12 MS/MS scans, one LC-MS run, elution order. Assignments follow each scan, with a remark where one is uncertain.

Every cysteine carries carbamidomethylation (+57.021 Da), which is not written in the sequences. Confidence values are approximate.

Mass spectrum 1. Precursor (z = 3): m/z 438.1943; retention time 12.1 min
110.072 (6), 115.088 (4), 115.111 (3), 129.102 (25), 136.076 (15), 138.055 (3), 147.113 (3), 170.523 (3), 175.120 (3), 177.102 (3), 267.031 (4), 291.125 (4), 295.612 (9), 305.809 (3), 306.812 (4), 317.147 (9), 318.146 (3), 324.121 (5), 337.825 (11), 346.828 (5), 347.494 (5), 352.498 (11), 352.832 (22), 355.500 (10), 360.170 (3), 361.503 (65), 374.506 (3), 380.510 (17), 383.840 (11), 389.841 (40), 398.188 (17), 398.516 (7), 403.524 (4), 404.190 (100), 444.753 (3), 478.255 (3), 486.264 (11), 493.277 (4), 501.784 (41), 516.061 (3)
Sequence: no peptide assigned

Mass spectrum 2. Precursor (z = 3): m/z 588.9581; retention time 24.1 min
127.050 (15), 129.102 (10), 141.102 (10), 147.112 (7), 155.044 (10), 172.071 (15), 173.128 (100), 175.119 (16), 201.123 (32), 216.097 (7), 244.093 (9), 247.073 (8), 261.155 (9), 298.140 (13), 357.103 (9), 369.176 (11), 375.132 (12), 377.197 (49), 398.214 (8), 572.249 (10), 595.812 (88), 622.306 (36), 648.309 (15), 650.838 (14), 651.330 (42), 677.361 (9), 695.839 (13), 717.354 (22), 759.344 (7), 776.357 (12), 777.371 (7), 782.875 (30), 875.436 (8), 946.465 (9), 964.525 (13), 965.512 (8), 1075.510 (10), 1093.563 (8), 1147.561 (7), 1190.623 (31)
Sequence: no confident match

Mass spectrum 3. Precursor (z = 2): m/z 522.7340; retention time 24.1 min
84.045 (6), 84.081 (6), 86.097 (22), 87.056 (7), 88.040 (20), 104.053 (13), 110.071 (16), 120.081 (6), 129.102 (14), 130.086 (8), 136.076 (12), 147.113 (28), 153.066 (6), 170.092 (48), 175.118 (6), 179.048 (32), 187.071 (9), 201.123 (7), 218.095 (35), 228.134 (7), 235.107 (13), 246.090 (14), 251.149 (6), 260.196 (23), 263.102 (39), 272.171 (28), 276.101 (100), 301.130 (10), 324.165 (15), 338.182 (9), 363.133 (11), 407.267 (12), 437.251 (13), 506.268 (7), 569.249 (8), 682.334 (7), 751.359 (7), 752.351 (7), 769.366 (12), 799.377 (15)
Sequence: not identified

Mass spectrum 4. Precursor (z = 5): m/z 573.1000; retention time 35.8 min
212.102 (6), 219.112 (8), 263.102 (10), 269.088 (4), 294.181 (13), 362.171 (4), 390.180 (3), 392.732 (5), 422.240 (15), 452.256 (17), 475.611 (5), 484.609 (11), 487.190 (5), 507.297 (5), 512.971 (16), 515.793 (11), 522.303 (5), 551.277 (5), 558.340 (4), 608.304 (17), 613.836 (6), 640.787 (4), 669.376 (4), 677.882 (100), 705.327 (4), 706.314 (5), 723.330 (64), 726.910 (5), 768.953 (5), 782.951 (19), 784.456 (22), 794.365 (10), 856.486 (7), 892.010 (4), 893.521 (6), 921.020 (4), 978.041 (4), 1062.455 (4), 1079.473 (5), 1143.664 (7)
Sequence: no confident match

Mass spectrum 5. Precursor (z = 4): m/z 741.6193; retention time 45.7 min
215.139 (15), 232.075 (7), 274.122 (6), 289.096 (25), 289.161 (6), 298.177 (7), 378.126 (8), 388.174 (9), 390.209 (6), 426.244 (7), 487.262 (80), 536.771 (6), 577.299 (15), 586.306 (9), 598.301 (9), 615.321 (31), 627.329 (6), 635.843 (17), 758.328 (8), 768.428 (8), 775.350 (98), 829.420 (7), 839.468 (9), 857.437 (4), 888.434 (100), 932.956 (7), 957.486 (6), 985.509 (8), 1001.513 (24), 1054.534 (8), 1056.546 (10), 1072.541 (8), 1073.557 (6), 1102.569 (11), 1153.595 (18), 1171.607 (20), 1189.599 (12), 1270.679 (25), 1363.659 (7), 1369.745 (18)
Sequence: not identified

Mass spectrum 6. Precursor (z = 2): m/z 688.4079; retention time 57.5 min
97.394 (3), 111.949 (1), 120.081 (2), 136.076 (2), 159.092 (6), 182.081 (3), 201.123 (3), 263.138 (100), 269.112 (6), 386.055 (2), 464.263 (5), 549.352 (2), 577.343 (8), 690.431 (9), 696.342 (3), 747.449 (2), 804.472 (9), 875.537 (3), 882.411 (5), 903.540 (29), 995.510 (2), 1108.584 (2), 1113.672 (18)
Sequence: no reliable match

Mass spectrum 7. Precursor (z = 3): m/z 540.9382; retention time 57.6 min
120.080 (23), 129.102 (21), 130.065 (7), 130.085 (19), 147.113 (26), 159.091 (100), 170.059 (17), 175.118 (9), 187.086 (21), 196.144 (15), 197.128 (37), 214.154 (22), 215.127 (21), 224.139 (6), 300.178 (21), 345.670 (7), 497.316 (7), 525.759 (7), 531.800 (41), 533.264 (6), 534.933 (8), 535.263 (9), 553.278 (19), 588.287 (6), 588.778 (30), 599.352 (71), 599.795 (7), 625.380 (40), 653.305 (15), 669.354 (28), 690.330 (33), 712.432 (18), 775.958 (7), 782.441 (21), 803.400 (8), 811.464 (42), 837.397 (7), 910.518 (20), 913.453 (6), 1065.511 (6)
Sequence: QLWQDLFHFMQK
Estimated probability: 0.90
Backbone bonds with an ion: 5 of 11 | Order taken from the database: Q1-Q4, D5-L6, F9-Q11
Annotation:
159.091	imm(W)
690.330	y5
588.778	y9-NH3^2+
147.113	y1
120.080	imm(F)
214.154	a2
129.102	y1-H2O
553.278	y4
130.085	y1-NH3
653.305	b5-H2O
535.263	precursor-NH3^3+
534.933	precursor-H2O^3+
345.670	y5^2+
837.397	y6
599.795	b9-NH3^2+
525.759	b8-H2O^2+
913.453	b7-H2O
1065.511	y8
588.287	y9-H2O^2+
224.139	b2-H2O
533.264	y8^2+

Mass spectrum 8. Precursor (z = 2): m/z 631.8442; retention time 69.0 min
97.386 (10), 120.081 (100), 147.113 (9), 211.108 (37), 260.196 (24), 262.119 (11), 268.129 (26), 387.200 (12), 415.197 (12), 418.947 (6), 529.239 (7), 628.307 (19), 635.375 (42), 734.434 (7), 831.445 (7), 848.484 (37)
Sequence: no peptide assigned

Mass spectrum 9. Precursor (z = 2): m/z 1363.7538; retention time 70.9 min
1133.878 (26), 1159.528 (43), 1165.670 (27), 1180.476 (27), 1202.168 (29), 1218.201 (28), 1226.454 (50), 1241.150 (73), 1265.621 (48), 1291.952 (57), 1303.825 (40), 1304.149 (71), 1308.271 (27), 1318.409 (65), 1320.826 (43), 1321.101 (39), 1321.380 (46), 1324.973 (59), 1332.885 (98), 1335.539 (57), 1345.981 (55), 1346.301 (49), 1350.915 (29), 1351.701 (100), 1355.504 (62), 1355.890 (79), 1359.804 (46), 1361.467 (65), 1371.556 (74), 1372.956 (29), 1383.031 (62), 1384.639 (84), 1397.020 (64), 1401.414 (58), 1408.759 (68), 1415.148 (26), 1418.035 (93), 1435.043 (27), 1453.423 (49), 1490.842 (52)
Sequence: no peptide assigned

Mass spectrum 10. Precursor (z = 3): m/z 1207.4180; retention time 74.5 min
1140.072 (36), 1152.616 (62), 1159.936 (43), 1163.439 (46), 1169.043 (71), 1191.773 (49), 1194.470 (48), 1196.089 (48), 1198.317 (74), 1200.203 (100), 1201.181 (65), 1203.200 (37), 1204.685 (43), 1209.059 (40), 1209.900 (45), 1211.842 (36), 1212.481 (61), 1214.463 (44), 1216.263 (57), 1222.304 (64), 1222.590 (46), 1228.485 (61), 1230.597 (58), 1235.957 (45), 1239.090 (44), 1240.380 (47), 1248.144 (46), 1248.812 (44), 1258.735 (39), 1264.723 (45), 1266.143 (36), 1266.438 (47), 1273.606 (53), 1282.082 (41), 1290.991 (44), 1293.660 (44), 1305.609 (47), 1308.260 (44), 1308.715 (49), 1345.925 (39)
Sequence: unknown

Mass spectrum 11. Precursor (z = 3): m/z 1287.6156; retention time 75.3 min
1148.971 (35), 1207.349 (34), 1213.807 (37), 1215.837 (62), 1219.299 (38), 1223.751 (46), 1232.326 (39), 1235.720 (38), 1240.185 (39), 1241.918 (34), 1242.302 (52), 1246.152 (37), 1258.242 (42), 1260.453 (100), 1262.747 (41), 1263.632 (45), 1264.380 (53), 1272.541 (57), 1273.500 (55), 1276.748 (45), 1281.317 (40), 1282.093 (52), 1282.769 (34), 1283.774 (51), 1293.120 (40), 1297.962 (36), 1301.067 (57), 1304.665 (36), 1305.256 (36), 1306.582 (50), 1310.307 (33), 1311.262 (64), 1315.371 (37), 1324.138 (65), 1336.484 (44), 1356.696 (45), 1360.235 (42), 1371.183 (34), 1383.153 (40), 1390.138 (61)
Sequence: no peptide assigned

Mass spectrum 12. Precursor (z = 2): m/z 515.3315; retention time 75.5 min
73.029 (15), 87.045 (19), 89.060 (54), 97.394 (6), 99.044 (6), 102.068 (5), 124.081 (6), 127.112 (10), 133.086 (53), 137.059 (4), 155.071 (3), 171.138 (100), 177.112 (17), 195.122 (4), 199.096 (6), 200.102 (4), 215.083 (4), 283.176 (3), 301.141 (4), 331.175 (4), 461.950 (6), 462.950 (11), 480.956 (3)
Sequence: none found

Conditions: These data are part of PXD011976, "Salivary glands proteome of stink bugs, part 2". The sample under study is from Nezara viridula. Sample conditions: material: salivary glands; sex and stage: mature female; extract: soluble protein extract, trypsin digest. Protein digestion was performed with trypsin. For these measurements the instrument was Q Exactive Plus.